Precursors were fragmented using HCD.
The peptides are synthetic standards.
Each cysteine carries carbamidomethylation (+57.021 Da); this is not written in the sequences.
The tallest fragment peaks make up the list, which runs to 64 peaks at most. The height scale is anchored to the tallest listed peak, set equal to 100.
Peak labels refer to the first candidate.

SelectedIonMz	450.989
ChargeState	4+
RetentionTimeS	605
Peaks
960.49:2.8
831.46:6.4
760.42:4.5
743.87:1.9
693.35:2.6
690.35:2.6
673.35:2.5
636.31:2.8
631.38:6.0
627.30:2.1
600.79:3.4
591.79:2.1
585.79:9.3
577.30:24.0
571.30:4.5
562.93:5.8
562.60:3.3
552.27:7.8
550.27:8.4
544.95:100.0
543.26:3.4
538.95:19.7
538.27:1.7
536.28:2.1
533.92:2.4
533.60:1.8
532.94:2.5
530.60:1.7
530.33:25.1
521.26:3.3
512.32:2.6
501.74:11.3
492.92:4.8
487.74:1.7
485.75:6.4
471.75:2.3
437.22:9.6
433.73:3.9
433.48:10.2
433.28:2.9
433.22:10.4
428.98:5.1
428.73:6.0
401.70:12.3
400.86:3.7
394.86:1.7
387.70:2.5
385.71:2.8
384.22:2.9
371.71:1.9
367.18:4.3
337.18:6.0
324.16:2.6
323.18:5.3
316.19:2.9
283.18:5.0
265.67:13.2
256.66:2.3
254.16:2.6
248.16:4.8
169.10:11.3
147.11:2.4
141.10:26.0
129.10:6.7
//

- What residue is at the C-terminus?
  Residue: lysine (K).

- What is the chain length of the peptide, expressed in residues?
  17 residues.

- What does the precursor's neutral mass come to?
  In daltons, 1799.927, from (m/z − 1.00728) × 4.

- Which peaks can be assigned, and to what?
  544.95 -> y15+++, 141.10 -> a2, 530.33 -> y5, 577.30 -> y16+++, 265.67 -> y5++, 169.10 -> b2, 585.79 -> b11++, 129.10 -> y1-H2O, 485.75 -> b9++, 831.46 -> y8, 631.38 -> y6, 283.18 -> internal PGK, 248.16 -> y2, 760.42 -> y7, 521.26 -> b10++, 316.19 -> y6++, 433.28 -> y4, 384.22 -> internal TPGK, 636.31 -> b12++, 960.49 -> y9, 690.35 -> y13++, 512.32 -> y5-H2O, 254.16 -> internal PR, 324.16 -> b9+++, 673.35 -> internal PRPQGH, 147.11 -> y1, 256.66 -> y5-H2O++, 471.75 -> y9-H2O++, 627.30 -> b12-H2O++, 371.71 -> y7-H2O++

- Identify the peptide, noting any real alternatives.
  {"APPRPQGHEAETPGKTK": "near certain, 99%"}

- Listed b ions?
  b2, b9, b10, b11 and b12.

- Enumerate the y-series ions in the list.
  y1, y2, y4, y5, y6, y7, y8, y9, y13, y15 and y16.